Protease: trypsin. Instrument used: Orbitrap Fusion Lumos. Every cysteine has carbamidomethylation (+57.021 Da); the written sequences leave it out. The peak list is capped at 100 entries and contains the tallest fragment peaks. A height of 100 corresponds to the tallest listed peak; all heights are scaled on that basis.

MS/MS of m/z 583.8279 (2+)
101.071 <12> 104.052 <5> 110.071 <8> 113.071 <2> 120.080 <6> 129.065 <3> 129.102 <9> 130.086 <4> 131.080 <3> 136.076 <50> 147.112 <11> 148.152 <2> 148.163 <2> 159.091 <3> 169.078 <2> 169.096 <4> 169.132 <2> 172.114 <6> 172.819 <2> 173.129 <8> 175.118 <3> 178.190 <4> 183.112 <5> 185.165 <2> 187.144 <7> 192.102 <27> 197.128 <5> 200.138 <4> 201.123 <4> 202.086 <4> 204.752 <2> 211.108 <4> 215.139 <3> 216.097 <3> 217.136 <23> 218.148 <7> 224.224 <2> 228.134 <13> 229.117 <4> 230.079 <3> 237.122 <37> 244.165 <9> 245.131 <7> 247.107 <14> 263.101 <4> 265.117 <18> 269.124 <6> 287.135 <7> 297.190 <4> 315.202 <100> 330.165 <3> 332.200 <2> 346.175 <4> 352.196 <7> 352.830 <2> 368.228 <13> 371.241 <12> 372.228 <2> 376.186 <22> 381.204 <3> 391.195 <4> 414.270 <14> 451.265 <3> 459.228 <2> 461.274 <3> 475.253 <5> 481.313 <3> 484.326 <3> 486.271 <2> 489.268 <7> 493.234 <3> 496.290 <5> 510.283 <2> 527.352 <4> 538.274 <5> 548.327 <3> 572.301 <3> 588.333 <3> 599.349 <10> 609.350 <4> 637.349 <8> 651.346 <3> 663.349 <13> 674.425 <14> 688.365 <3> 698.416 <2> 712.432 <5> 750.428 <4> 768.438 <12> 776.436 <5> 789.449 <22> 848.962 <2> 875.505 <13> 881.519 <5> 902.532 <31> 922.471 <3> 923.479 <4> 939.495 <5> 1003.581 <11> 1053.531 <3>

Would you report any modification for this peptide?
No, there is none to report.

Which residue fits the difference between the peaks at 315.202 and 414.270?
The gap is 99.068, which matches valine (V), residue mass 99.068.

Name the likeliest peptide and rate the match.
YTLDFLVPAK - 0.99

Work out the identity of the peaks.
  120.080 immonium F
  129.102 y1-H2O
  130.086 y1-NH3
  136.076 immonium Y
  147.112 y1
  169.096 internal PA
  169.132 internal VP-CO
  187.144 internal TL-CO
  197.128 internal VP
  200.138 y2-H2O
  201.123 y2-NH3
  215.139 internal TL
  218.148 y2
  229.117 internal LD
  237.122 a2
  247.107 b2-H2O
  263.101 internal DF
  265.117 b2
  297.190 y3-H2O
  315.202 y3
  330.165 internal TLD
  376.186 internal LDF
  414.270 y4
  475.253 internal DFLV
  489.268 internal LDFL
  527.352 y5
  674.425 y6
  789.449 y7
  902.532 y8
  1003.581 y9

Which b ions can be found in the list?
b2.